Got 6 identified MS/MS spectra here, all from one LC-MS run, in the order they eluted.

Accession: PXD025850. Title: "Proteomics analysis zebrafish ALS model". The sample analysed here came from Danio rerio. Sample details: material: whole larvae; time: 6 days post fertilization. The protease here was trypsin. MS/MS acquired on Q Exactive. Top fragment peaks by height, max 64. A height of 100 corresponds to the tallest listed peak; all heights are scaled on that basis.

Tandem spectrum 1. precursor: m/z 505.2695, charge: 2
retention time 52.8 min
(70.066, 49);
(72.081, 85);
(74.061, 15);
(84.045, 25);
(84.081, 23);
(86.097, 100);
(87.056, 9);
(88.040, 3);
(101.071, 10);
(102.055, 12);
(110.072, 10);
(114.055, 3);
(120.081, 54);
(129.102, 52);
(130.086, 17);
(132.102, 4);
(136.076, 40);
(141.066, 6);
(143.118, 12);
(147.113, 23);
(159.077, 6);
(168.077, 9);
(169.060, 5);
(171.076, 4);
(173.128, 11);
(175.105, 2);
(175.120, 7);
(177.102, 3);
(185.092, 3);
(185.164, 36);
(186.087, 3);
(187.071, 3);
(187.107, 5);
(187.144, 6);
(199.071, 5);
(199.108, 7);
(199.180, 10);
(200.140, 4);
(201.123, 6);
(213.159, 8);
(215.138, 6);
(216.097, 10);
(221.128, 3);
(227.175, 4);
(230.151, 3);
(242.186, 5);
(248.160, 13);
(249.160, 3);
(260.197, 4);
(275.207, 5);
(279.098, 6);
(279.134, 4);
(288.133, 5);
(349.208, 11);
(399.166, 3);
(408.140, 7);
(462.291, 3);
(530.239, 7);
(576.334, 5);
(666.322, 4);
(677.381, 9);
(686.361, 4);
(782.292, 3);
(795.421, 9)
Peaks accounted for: y1 +K = 147.11 | y2 +T = 248.16 | y3 +T = 349.21 | y4 +I = 462.29 | y5 +N = 576.33 | y6 +T = 677.38 | b2 +QG = 186.09 | y1-H2O = 129.10 | y1-NH3 = 130.09 | y2-H2O = 230.15 | b2-H2O = 168.08 | b2-NH3 = 169.06 | b5-H2O = 530.24 | a1 = 101.07 | immonium T = 74.06 | immonium Q-NH3 = 84.05 | immonium K-NH3 = 84.08 | immonium L/I = 86.10 | immonium N = 87.06 | immonium F = 120.08
ID: QGFTNITTK
Certainty: 0.99
Elemental formula: C44H72N12O15; Precursor error: +0.4 ppm; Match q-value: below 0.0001; From protein: Titin isoform X1 (ttn.2, A0AC58GHF7)

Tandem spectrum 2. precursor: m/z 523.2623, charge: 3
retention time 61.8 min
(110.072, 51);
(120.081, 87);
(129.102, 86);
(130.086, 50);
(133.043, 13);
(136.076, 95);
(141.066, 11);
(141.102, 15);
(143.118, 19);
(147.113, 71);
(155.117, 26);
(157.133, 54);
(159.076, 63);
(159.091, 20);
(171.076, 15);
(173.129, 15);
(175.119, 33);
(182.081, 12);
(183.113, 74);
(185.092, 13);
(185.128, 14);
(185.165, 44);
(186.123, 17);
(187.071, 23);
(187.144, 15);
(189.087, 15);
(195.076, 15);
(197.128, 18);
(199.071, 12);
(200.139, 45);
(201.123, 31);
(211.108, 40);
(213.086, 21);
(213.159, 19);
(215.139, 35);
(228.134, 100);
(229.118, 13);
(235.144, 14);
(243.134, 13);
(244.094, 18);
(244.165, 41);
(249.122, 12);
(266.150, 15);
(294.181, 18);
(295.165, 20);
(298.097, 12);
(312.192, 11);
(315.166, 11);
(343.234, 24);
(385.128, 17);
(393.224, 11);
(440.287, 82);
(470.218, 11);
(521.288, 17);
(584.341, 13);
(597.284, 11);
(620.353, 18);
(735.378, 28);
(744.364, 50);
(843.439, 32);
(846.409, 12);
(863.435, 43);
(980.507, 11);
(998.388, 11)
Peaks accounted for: y1 +K = 147.11 | y3 +PV = 343.23 | y4 +P = 440.29 | y6 +GS = 584.34 | y7 +C[Carbamidomethyl] = 744.36 | y8 +V = 843.44 | y9 +H = 980.51 | b2 +LN = 228.13 | y1-H2O = 129.10 | y1-NH3 = 130.09 | b2-NH3 = 211.11 | a2 = 200.14 | int(PPV) = 294.18 | int(NLS) = 315.17 | int(SC[Carbamidomethyl]H) = 385.13 | immonium H = 110.07 | immonium C(cam) = 133.04
ID: LNLSC[Carbamidomethyl]HVC[Carbamidomethyl]GSPPVK
Certainty: 0.99
Elemental formula: C66H110N20O20S2; Precursor error: +0.3 ppm; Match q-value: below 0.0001; From protein: Titin isoform X1 (ttn.1, A0AC58GHJ4)

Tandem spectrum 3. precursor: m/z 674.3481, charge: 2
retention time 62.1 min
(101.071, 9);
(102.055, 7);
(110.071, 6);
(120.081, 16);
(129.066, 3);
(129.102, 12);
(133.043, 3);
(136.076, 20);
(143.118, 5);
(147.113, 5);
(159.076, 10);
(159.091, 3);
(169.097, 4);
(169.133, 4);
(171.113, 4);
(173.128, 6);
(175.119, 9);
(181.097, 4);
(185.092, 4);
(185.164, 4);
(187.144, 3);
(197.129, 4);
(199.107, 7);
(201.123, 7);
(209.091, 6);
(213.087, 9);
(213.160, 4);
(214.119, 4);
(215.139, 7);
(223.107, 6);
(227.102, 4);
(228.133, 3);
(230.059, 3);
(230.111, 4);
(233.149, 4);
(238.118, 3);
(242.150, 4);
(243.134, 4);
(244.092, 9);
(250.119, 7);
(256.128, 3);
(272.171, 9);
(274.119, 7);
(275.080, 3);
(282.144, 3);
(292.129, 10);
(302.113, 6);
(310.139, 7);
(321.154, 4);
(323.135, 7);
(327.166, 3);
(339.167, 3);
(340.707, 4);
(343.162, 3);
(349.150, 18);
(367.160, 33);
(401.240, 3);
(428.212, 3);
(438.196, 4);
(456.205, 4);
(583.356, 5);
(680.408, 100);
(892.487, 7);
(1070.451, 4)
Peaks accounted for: y1 +R = 175.12 | y2 +P = 272.17 | y5 +PTI = 583.36 | y6 +P = 680.41 | y6++ = 340.71 | y8 +PD = 892.49 | b2 +EP = 227.10 | b5 +TGA = 456.21 | b2-H2O = 209.09 | b3-H2O = 310.14 | b4-H2O = 367.16 | b5-H2O = 438.20 | a1 = 102.06 | a2 = 199.11 | a5 = 428.21 | int(GA-CO) = 101.07 | int(GA) = 129.07 | int(TG) = 159.08 | int(AP) = 169.10 | int(PD-CO) = 185.09 | int(TI-CO) = 187.14 | int(TI-H2O) = 197.13 | int(PD) = 213.09 | int(TI) = 215.14 | int(TGA) = 230.11 | int(PTG-H2O) = 238.12 | int(PTG) = 256.13 | int(PTGA) = 327.17
ID: EPTGAPDPPTIPR
Certainty: 0.99
Elemental formula: C59H94N16O20; Precursor error: -1.0 ppm; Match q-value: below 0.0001; From protein: Titin isoform X1 (ttn.1, A0AC58GHJ4)

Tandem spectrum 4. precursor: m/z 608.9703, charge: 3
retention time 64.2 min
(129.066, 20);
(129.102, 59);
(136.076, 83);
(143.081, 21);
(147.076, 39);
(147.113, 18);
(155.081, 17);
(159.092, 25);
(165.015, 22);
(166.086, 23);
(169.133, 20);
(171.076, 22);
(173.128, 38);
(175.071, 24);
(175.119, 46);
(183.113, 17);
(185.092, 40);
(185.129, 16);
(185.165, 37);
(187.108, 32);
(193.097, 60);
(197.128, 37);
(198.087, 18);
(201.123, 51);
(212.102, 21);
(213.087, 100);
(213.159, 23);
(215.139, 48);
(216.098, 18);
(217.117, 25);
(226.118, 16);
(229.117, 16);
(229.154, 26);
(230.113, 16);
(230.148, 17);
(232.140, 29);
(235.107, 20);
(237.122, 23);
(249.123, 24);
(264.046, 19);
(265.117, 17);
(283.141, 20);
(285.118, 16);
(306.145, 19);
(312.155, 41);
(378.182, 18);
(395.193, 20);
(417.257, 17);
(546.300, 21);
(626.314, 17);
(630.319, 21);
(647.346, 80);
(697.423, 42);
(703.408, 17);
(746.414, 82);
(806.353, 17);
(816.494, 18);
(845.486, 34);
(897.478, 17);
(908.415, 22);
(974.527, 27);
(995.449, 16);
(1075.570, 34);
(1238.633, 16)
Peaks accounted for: y1 +R = 175.12 | y3 +NK = 417.26 | y4 +E = 546.30 | y5 +T = 647.35 | y6 +V = 746.41 | y7 +V = 845.49 | y8 +E = 974.53 | y9 +T = 1075.57 | y10 +Y = 1238.63 | b2 +SS = 175.07 | y5-NH3 = 630.32 | a2 = 147.08 | int(PDV) = 312.16 | immonium Y = 136.08
ID: SSPDVTYTEVVTENKR
Certainty: 0.99
Elemental formula: C77H125N21O30; Precursor error: -0.6 ppm; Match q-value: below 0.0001; From protein: Caveolae-associated protein 4a (cavin4a, A1L260)

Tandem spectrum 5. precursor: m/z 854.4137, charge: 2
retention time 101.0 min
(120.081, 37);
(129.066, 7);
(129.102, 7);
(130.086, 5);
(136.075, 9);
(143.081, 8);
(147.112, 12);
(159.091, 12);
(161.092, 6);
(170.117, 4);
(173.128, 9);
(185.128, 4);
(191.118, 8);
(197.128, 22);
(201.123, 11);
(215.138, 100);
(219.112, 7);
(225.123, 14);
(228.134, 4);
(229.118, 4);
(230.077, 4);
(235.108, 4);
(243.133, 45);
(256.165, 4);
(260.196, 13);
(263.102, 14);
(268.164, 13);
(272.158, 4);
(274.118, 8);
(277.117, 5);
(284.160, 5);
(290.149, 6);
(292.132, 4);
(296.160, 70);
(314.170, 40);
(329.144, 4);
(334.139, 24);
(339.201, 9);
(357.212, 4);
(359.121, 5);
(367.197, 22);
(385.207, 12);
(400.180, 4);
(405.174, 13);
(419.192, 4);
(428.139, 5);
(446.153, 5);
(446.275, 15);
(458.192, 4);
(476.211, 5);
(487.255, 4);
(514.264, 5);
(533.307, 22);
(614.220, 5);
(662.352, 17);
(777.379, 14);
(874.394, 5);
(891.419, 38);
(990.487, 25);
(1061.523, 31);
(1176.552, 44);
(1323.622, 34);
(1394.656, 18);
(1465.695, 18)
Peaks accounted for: y1 +K = 147.11 | y2 +L = 260.20 | y3 +W = 446.28 | y4 +S = 533.31 | y5 +E = 662.35 | y6 +D = 777.38 | y7 +N = 891.42 | y8 +V = 990.49 | y9 +A = 1061.52 | y10 +D = 1176.55 | y11 +F = 1323.62 | y12 +A = 1394.66 | y13 +A = 1465.70 | b2 +EI = 243.13 | b3 +A = 314.17 | b4 +A = 385.21 | y1-H2O = 129.10 | y1-NH3 = 130.09 | y7-NH3 = 874.39 | b2-H2O = 225.12 | b3-H2O = 296.16 | b4-H2O = 367.20 | b5-H2O = 514.26 | a2 = 215.14 | a4 = 357.21 | int(AA) = 143.08 | int(IA) = 185.13 | int(AF-CO) = 191.12 | int(AF) = 219.11 | int(ND) = 230.08 | int(FD-CO) = 235.11 | int(IAA) = 256.17 | int(FD) = 263.10 | int(SW) = 274.12 | int(AAF) = 290.15 | int(VND) = 329.14 | int(AFD) = 334.14 | int(NDE) = 359.12 | int(DAVN) = 400.18 | int(AAFD) = 405.17 | int(NDES) = 446.15 | immonium F = 120.08 | immonium W = 159.09
ID: EIAAFDAVNDESWLK
Certainty: 0.99
Elemental formula: C77H114N18O26; Precursor error: -1.4 ppm; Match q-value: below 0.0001; From protein: Malate dehydrogenase (mdh1aa, A0A8M1P861)

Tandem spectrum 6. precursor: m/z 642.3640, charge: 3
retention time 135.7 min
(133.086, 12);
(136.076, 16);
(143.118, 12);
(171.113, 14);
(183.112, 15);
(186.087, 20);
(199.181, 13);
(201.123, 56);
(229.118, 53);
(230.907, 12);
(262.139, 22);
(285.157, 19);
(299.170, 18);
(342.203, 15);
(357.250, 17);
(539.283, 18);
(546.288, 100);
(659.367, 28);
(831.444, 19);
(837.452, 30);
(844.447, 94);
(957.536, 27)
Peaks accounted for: y2 +DK = 262.14 | y5 +GNI = 546.29 | y6 +L = 659.37 | y8 +GQ = 844.45 | y9 +L = 957.54 | b2 +EV = 229.12 | b3 +L = 342.20 | b5-H2O = 539.28 | b8-H2O = 837.45 | a2 = 201.12 | int(LG-CO) = 143.12 | int(LG) = 171.11 | int(NA) = 186.09 | int(LGN) = 285.16 | int(INA) = 299.17
ID: EVLNTINALLGQLGNIDK
Certainty: 0.90
Elemental formula: C84H145N23O28; Precursor error: +3.8 ppm; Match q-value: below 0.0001; From protein: Laminin subunit gamma-1 (lamc1, Q1LVF0)